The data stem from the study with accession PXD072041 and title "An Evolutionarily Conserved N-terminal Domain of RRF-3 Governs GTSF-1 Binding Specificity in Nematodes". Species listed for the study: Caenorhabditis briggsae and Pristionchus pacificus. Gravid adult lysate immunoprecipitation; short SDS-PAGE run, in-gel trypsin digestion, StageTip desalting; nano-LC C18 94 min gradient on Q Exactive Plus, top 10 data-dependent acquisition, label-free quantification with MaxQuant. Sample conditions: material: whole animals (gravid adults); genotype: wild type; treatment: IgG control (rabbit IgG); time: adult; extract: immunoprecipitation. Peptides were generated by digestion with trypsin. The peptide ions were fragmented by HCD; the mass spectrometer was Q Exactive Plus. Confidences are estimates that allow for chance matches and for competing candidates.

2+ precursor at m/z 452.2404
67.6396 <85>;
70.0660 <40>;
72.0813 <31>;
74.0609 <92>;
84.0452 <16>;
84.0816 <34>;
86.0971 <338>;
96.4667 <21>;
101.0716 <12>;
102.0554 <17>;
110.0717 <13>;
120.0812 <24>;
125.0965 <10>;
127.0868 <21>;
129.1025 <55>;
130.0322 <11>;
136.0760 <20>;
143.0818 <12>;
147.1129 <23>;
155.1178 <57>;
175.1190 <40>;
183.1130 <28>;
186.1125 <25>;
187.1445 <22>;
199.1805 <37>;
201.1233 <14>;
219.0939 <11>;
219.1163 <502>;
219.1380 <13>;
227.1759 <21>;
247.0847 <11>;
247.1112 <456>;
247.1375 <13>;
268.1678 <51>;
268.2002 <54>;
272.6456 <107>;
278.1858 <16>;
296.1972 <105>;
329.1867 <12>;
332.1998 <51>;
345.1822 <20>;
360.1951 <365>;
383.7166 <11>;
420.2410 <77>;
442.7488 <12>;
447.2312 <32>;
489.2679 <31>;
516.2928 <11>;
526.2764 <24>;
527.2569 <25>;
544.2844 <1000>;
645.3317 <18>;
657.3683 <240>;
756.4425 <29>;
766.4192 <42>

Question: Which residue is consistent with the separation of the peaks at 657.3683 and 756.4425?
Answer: The gap is 99.0742, which matches valine (V), residue mass 99.0684.

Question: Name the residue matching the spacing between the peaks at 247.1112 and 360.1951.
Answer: Observed difference: 113.0839. Matching residue: leucine or isoleucine (L/I). Residue mass: 113.0841.

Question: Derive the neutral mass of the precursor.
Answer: First m/z − 1.00728, then × 2: 902.466 Da.

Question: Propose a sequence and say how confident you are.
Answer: {"M(+15.99)VIPSANR": "confident, 99%"}

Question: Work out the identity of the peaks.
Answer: y1 at 175.1190; y4 at 447.2312; y5++ at 272.6456; y6 at 657.3683; y6++ at 329.1867; y7 at 756.4425; b2 at 247.1112; b3 at 360.1951; b5 at 544.2844; y5-NH3 at 527.2569; b2-CH4SO at 183.1130; b3-CH4SO at 296.1972; a2 at 219.1163; a3 at 332.1998; precursor-CH4SO++ at 420.2410; P immonium at 70.0660; V immonium at 72.0813; L/I immonium at 86.0971